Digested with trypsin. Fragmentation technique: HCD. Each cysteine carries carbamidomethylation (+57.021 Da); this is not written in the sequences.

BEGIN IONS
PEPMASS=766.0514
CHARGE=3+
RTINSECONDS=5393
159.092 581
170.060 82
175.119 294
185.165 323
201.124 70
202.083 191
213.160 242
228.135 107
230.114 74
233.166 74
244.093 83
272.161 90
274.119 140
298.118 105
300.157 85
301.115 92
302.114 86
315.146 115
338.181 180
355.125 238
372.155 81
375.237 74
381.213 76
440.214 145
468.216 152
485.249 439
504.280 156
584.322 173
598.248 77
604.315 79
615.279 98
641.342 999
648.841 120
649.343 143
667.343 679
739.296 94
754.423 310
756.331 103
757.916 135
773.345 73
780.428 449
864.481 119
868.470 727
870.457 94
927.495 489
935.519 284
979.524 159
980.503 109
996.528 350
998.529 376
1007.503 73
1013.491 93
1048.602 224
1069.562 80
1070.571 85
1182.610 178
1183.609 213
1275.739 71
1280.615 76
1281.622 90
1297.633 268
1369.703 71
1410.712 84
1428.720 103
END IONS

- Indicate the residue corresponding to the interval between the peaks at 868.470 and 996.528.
  Observed difference: 128.058. Matching residue: glutamine (Q). Residue mass: 128.059.

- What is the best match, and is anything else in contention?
  NSNEGLSALLDWQNLGVFYR
Assignment confidence: high, 99%

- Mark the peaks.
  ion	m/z
y1+	175.119
y2+	338.181
y3+	485.249
y4+	584.322
y5+	641.342
y6+	754.423
y7+	868.470
y8+	996.528
y9+	1182.610
y10+	1297.633
y11+	1410.712
b2+	202.083
b6+	615.279
b8+	773.345
y10-NH3+	1280.615
b3-H2O+	298.118
b6-NH3+	598.248
internal LS	201.124
internal NL	228.135
internal NE	244.093
internal LSA	272.161
internal DW-CO	274.119
internal EGL	300.157
internal NEG	301.115
internal DW	302.114
internal WQ	315.146
imm W	159.092
y10-NH3+ isotope	1281.622
Probably mixed in: VLAQGIHFSASNAAFLYETVR, charge 3, m/z 765.40; its peaks: b2+ 213.160, y3+ 375.237, y4+ 504.280, y5+ 667.343, y6+ 780.428, y7+ 927.495, y8+ 998.529, y10+ 1183.609, y13+ 1428.720